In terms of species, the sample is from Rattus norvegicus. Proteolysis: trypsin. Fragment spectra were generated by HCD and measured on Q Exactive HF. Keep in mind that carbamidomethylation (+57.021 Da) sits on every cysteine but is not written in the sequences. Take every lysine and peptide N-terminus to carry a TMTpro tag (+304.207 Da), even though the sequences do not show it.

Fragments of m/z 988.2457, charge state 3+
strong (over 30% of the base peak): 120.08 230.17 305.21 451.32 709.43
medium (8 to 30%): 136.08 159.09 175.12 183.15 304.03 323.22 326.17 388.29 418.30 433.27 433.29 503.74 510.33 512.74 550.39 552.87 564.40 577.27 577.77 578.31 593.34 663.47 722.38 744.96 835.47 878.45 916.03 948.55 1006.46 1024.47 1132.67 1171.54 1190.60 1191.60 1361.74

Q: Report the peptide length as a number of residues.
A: Peptide length = 22 residues.

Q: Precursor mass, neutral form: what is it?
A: With 1.00728 as the proton mass, (m/z − 1.00728) × 3 = 2961.715 Da.

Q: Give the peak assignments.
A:
y1	175.12
y5	593.34
y6	722.38
y7	835.47
y8	948.55
y10	1132.67
y12	1361.74
b1	433.27
b2++	433.29
b4++	510.33
b8++	709.43
b9++	744.96
b12++	916.03
imm. Y	136.08
tag ion	305.21

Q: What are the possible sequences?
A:
#1 QKPGIGLDAINDALLLEAAIYR (99%)

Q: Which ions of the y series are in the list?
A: y1, y5, y6, y7, y8, y10 and y12.

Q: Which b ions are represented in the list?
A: b1, b2, b4, b8, b9 and b12.